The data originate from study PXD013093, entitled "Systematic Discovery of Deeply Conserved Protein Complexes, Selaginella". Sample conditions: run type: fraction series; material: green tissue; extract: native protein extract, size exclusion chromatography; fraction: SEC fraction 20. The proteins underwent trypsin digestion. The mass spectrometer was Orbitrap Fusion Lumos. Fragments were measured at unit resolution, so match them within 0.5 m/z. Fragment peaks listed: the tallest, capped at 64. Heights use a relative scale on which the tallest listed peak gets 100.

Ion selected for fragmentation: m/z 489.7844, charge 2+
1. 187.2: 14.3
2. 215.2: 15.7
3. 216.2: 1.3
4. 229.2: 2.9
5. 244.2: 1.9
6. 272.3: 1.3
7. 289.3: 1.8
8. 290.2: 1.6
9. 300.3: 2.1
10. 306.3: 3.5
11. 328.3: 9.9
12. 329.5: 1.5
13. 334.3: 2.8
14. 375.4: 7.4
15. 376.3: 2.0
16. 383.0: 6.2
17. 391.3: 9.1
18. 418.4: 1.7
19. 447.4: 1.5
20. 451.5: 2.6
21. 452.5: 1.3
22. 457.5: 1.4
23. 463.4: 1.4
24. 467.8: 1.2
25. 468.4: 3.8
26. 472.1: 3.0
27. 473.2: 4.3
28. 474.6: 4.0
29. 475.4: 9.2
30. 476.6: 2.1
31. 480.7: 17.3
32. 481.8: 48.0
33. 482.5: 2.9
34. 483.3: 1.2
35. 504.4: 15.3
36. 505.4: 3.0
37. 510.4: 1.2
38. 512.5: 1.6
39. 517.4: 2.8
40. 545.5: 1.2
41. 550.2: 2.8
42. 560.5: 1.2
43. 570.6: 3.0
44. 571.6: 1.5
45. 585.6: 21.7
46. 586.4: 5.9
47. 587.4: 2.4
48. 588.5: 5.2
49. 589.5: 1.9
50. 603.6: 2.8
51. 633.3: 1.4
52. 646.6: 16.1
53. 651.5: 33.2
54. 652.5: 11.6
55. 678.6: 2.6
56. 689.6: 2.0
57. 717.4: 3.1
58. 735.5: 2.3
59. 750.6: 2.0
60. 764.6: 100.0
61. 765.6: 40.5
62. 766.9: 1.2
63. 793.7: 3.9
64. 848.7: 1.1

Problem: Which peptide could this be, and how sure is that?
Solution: TILFLTDR [99%]

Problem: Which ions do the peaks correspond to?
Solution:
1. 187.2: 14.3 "a2"
2. 215.2: 15.7 "b2"
3. 216.2: 1.3 "none"
4. 229.2: 2.9 "none"
5. 244.2: 1.9 "none"
6. 272.3: 1.3 "none"
7. 289.3: 1.8 "none"
8. 290.2: 1.6 "none"
9. 300.3: 2.1 "a3"
10. 306.3: 3.5 "none"
11. 328.3: 9.9 "b3"
12. 329.5: 1.5 "none"
13. 334.3: 2.8 "none"
14. 375.4: 7.4 "none"
15. 376.3: 2.0 "none"
16. 383.0: 6.2 "y6²⁺"
17. 391.3: 9.1 "y3"
18. 418.4: 1.7 "none"
19. 447.4: 1.5 "none"
20. 451.5: 2.6 "none"
21. 452.5: 1.3 "none"
22. 457.5: 1.4 "none"
23. 463.4: 1.4 "none"
24. 467.8: 1.2 "none"
25. 468.4: 3.8 "none"
26. 472.1: 3.0 "none"
27. 473.2: 4.3 "none"
28. 474.6: 4.0 "none"
29. 475.4: 9.2 "b4"
30. 476.6: 2.1 "b4 13C"
31. 480.7: 17.3 "p-H2O²⁺"
32. 481.8: 48.0 "none"
33. 482.5: 2.9 "none"
34. 483.3: 1.2 "none"
35. 504.4: 15.3 "y4"
36. 505.4: 3.0 "y4 13C"
37. 510.4: 1.2 "none"
38. 512.5: 1.6 "none"
39. 517.4: 2.8 "none"
40. 545.5: 1.2 "none"
41. 550.2: 2.8 "none"
42. 560.5: 1.2 "none"
43. 570.6: 3.0 "b5-H2O"
44. 571.6: 1.5 "b5-H2O 13C"
45. 585.6: 21.7 "none"
46. 586.4: 5.9 "none"
47. 587.4: 2.4 "none"
48. 588.5: 5.2 "b5"
49. 589.5: 1.9 "b5 13C"
50. 603.6: 2.8 "none"
51. 633.3: 1.4 "none"
52. 646.6: 16.1 "none"
53. 651.5: 33.2 "y5"
54. 652.5: 11.6 "y5 13C"
55. 678.6: 2.6 "none"
56. 689.6: 2.0 "none"
57. 717.4: 3.1 "none"
58. 735.5: 2.3 "none"
59. 750.6: 2.0 "none"
60. 764.6: 100.0 "y6"
61. 765.6: 40.5 "y6 13C"
62. 766.9: 1.2 "none"
63. 793.7: 3.9 "none"
64. 848.7: 1.1 "none"

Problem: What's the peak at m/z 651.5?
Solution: m/z 651.5 represents y5, namely the last 5 residues (FLTDR), charge 1+.

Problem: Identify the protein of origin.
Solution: Lipoxygenase (LOX5, D8TFY6), residues 388 to 395; number of other genes with the same peptide: 2.

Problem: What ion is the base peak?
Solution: The annotation at m/z 764.6 is y6, which stands for the last 6 residues (LFLTDR), charge 1+.

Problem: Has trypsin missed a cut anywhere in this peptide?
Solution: No.